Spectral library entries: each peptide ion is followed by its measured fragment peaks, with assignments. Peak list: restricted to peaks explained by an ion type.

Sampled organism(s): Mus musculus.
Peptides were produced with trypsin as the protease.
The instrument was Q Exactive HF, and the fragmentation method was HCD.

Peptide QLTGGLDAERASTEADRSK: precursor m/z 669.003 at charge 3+
-----
* 101.0713 / 4.6 [a1]
* 129.1022 / 3.2 [y1-H2O]
* 147.1128 / 3.8 [y1]
* 214.1550 / 35.3 [a2]
* 224.1393 / 13.9 [b2-H2O]
* 225.1229 / 6.4 [b2-NH3]
* 242.1493 / 12.3 [b2]
* 325.1862 / 4.0 [b3-H2O]
* 326.1710 / 7.0 [b3-NH3]
* 383.1927 / 5.9 [b4-NH3]
* 390.2469 / 8.0 [y3]
* 440.2119 / 11.1 [b5-NH3]
* 560.7879 / 7.3 [y10++]
* 576.3066 / 6.1 [y5]
* 588.6215 / 6.0 [y17+++]
* 625.3103 / 4.3 [y11++]
* 660.8271 / 31.5 [y12++]
* 662.9993 / 85.5 [parent-H2O+++]
* 709.3376 / 3.9 [y13-H2O++]
* 709.8278 / 5.5 [y13-NH3++]
* 718.3419 / 32.9 [y13++]
* 766.3702 / 3.9 [y14-NH3++]
* 774.8833 / 11.0 [y14++]
* 775.3822 / 12.3 [y14++ isotope]
* 794.8806 / 3.1 [y15-NH3++]
* 799.3833 / 4.1 [b16-H2O++]
* 803.3942 / 31.5 [y15++]
* 806.4006 / 3.0 [y7]
* 831.9058 / 55.7 [y16++]
* 873.9206 / 12.5 [y17-NH3++]
* 882.4286 / 100.0 [y17++]
* 938.9731 / 8.0 [y18++]
-----
Certainty: 0.99